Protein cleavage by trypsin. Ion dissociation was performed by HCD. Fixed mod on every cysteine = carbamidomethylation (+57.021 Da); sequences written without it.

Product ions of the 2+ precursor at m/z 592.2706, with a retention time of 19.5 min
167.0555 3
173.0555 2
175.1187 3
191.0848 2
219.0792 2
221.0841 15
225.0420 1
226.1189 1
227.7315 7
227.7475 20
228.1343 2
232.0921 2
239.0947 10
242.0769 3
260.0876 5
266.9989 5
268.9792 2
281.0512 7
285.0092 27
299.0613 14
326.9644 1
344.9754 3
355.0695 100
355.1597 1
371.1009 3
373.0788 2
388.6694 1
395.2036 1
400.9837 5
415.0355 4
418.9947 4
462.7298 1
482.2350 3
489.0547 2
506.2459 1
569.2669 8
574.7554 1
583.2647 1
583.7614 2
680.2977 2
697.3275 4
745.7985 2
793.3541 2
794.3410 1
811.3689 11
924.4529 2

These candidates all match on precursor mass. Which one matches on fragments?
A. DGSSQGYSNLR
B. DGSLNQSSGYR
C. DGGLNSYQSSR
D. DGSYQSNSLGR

Which one? B, DGSLNQSSGYR.

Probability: 99%
Fragment annotation:
mz,ion
173.06,b2
175.12,y1
232.09,a3
242.08,b3-H2O
260.09,b3
355.16,b4-H2O
395.20,y3
462.73,y8++
482.24,y4
506.25,y9++
569.27,y5
583.26,precursor-H2O++
583.76,precursor-NH3++
680.30,y6-NH3
697.33,y6
793.35,y7-H2O
794.34,y7-NH3
811.37,y7
924.45,y8